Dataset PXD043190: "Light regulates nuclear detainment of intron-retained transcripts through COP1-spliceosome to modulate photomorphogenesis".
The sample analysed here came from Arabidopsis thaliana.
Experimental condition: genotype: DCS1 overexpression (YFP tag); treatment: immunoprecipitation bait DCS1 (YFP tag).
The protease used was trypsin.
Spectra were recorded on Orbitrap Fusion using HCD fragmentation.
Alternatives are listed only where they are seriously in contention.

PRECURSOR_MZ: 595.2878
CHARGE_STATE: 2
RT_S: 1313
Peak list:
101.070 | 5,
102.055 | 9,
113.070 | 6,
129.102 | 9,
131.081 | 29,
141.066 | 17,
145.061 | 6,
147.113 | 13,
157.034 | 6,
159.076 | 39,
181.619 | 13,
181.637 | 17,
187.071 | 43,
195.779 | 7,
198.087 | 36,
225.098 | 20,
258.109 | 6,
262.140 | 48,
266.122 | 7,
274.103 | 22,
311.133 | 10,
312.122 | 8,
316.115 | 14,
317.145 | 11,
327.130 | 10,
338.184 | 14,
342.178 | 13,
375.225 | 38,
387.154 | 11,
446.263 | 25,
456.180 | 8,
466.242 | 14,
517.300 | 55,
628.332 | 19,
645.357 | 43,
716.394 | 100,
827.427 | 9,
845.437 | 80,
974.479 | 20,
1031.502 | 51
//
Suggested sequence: ASGEEAQAAIDK
Est. probability: 99%
PTMs: none
Molecular formula: C48H80N14O21
Error: -1.0 ppm
Backbone bonds with an ion: 10 of 11
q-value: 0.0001
Peak annotations:
* 147.113 = y1+ +K
* 262.140 = y2+ +D
* 375.225 = y3+ +I
* 446.263 = y4+ +A
* 517.300 = y5+ +A
* 645.357 = y6+ +Q
* 716.394 = y7+ +A
* 845.437 = y8+ +E
* 974.479 = y9+ +E
* 1031.502 = y10+ +G
* 159.076 = b2+ +AS
* 129.102 = y1-H2O+
* 628.332 = y6-NH3+
* 827.427 = y8-H2O+
* 141.066 = b2-H2O+
* 198.087 = b3-H2O+
* 327.130 = b4-H2O+
* 131.081 = a2+
* 145.061 = int. SG
* 187.071 = int. GE
* 274.103 = int. SGE
* 316.115 = int. GEE
* 342.178 = int. AQAA
* 387.154 = int. GEEA
* 101.070 = immonium Q
* 102.055 = immonium E